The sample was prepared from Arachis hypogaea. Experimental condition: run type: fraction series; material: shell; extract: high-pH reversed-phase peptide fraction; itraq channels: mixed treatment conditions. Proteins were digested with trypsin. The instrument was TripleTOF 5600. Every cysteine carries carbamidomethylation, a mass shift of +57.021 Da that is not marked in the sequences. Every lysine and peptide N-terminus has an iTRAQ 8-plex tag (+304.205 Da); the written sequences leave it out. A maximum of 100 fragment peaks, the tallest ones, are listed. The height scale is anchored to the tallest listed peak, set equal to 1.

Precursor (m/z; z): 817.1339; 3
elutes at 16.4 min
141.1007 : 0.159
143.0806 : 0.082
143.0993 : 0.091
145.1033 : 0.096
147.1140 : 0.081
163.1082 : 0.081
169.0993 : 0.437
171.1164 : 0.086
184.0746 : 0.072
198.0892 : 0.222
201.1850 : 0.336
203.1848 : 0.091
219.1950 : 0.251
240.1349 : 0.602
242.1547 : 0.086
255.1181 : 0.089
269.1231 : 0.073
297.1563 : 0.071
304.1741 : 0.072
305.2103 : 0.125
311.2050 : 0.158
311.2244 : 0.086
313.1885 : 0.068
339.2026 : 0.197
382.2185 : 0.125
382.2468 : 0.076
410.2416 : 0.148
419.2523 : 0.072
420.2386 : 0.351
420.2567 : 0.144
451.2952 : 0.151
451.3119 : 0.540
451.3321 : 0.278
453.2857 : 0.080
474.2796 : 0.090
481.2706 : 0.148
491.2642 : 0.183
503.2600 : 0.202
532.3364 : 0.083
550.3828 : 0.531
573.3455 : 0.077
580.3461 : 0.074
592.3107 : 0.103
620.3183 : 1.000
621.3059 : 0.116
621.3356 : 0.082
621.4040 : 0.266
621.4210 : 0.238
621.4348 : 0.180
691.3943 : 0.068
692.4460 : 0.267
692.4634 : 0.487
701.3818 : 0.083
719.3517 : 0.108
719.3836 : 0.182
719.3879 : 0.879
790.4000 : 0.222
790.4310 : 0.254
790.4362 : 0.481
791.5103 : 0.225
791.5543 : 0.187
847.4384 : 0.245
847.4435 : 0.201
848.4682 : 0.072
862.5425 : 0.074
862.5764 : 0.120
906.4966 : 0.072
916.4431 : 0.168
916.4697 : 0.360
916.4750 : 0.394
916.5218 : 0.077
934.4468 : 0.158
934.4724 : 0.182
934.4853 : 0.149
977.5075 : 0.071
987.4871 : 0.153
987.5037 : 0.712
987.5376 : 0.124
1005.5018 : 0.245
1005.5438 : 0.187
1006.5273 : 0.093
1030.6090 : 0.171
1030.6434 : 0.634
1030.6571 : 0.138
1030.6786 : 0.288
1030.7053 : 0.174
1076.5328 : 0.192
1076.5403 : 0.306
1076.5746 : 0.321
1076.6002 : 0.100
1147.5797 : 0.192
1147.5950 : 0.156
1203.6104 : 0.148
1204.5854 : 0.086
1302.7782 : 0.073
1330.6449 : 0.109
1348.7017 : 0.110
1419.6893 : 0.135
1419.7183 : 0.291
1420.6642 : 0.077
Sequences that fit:
- DAEVAGSAAAGSGAPAAVAAVK, secure
Molecular formula: C91[13C]14H177N29[15N]2O35
Mass error: +14.9 ppm
Precursor neutral mass: 2448.380 Da
Stretches of unproven order: A2-E3, G11-A14, P15-A16, A17-V18
Ions assigned: 451.3119 is y1 | 550.3828 is y2 | 621.4210 is y3 | 692.4634 is y4 | 862.5764 is y6 | 1030.6571 is y8 | 1302.7782 is y12 | 420.2386 is b1 | 620.3183 is b3 | 719.3879 is b4 | 790.4310 is b5 | 847.4435 is b6 | 934.4724 is b7 | 1005.5018 is b8 | 1076.5403 is b9 | 1147.5950 is b10 | 1419.6893 is b14 | 701.3818 is b4-H2O | 916.4697 is b7-H2O | 987.5037 is b8-H2O | 1330.6449 is b13-H2O | 691.3943 is a4 | 240.1349 is APA internal | 297.1563 is GAPA internal | 313.1885 is AAVA internal | 339.2026 is PAAV internal | 410.2416 is PAAVA internal | 305.2103 is cleaved tag